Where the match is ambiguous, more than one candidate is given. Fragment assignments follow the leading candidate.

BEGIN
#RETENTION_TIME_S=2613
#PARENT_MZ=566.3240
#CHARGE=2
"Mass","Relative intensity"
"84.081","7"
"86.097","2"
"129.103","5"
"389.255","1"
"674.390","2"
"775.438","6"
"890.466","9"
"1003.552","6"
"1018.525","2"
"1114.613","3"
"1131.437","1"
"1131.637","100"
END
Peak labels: K-NH3 immonium (84.08), L/I immonium (86.10), y_3 (389.26), y_6 (674.39), y_7 (775.44), y_8 (890.47), y_9 (1003.55)
Peptide call: KLDTGIDRTL
Reliability: 0.99
Formula: C48H86N14O17 | Bonds covered: 5 of 9 | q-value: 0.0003 | Protein: Exocyst complex component 5 (EXOC5, O00471) | Organism: Homo sapiens | Measured neutral mass: 1130.633 Da | Residues the ladder does not order: G5-D7, R8-L10

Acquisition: Sample from Homo sapiens. Conditions of this sample: run type: fraction series; strain: SK-N-MC expressing HLA-A*02:01; material: cells; health: Ewing sarcoma; treatment: untreated; extract: HLA class I peptides (bb7.2 immunoprecipitation); fraction: 7. The analysis was done without digesting the sample with a protease. Run on Orbitrap Fusion.